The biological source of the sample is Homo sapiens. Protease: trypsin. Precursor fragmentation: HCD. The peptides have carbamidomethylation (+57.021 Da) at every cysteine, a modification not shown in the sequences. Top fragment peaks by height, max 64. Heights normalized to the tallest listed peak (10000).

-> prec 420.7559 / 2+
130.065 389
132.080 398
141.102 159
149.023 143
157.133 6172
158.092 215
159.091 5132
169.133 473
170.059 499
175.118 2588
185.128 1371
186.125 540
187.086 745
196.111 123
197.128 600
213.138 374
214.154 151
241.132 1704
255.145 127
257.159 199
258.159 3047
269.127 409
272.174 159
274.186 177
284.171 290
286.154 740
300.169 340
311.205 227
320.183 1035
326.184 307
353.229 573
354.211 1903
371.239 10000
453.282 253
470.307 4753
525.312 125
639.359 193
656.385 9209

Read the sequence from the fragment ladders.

In neutral form, the 2+ precursor at m/z 420.7559 has a mass of 839.497 Da.

The y series is read from the C-terminus and starts from water plus a proton (19.018):
y1 175.118: +156.100 = R
y2 274.186: +99.068 = V
y3 371.239: +97.053 = P
y4 470.307: +99.068 = V
y5 656.385: +186.078 = W
From the last y ion to the whole peptide (MH+): 184.12 = tentatively A + L/I, order unknown

Result: [gap 184.12]WVPVR, incomplete where a mass is shown.

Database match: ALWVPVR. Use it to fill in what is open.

AL weighs 184.121, for the gap of 184.12.
Whole peptide: calculated 839.502 Da, measured 839.497.

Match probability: 0.99
Explained peaks: {"y1": 175.118, "y2": 274.186, "y3": 371.239, "y4": 470.307, "y5": 656.385, "b2": 185.128, "y1-17": 158.092, "y2-17": 257.159, "y3-18": 353.229, "y3-17": 354.211, "y4-17": 453.282, "y5-17": 639.359, "y5-17^2": 320.183, "a2": 157.133, "int(VP-28)": 169.133, "int(VP)": 197.128, "int(WV-28)": 258.159, "int(LW-28)": 272.174, "int(WV)": 286.154, "int(LW)": 300.169, "W immonium": 159.091}